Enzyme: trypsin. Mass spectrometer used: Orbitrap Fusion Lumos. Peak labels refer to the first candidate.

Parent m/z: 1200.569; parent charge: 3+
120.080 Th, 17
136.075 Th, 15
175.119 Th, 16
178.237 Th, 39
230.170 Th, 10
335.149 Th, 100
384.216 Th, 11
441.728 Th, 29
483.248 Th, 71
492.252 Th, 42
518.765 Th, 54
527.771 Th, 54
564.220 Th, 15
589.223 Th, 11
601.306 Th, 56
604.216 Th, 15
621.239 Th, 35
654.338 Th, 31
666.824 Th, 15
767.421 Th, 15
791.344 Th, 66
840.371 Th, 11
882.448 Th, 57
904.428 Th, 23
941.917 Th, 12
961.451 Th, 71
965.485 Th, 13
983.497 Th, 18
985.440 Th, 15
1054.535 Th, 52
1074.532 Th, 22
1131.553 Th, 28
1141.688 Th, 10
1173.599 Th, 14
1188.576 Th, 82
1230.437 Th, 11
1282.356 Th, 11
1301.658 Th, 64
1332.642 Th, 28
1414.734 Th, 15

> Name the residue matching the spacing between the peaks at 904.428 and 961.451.
Difference 57.023, in line with glycine (G) (residue mass 57.021).

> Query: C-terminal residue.
Residue: arginine (R).

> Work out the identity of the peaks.
175.119: y1 +R; 335.149: y2 +C(cam); 564.220: y5 +GGD; 621.239: y6 +G; 791.344: y8 +GL; 904.428: y9 +L; 961.451: y10 +G; 1074.532: y11 +L; 1131.553: y12 +G; 1188.576: y13 +G; 1301.658: y14 +L; 1414.734: y15 +I; 654.338: b4; 767.421: b5 +L; 384.216: b5++; 882.448: b6 +D; 441.728: b6++; 983.497: b7 +T; 492.252: b7++; 1054.535: b8 +A; 527.771: b8++; 601.306: b9++ +F; 1332.642: b10 +M; 666.824: b10++; 941.917: b15++; 985.440: b16++ +S; 604.216: y6-NH3; 965.485: b7-H2O; 483.248: b7-H2O++; 518.765: b8-H2O++; 120.080: imm F; 136.075: imm Y; 230.170: tag ion

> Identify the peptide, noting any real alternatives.
(tmt)-GHTELDTAFMYSDGQSESILGGLGLGLGGGDC(cam)R [99%]

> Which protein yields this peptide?
NADP-dependent oxidoreductase domain-containing protein (A0ABI7ZPU9), residues 41 to 73 (other genes whose proteins hold it: 1).